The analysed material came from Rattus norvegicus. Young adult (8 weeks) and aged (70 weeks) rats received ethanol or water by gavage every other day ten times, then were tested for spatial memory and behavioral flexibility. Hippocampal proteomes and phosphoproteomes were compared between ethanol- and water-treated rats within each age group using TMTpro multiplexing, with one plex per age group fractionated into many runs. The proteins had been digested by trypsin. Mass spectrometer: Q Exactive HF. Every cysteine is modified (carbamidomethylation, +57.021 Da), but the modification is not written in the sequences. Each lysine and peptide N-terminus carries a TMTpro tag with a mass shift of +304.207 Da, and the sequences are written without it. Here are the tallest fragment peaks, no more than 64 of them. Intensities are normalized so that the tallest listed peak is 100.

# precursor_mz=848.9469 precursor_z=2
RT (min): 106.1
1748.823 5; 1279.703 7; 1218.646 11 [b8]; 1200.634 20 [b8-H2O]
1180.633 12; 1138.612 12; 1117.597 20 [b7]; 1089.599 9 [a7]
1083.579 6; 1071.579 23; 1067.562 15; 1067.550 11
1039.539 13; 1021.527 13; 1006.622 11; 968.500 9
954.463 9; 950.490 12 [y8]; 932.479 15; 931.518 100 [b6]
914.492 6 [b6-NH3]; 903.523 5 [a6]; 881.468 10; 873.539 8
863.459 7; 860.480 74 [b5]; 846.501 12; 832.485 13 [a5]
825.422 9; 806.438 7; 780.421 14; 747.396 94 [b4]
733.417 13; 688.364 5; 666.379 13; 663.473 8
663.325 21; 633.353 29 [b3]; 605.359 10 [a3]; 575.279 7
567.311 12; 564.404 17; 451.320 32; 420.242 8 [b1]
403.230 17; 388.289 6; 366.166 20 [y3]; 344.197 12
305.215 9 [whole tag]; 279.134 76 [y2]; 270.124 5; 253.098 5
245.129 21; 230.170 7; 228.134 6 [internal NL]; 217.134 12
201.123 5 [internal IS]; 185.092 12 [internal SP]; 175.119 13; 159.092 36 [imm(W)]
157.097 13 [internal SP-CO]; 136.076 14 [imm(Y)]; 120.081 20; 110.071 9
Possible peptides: {"DNVNLAWTISPY": "99%"}
Mods: only the fixed ones
Monoisotopic mass: 1695.8793 Da
Precursor mass error: -0.0 ppm
Intensity explained: 56%
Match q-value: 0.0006
Precursor neutral mass: 1695.879 Da
Order not shown by the fragments: N2-V3, P11-Y12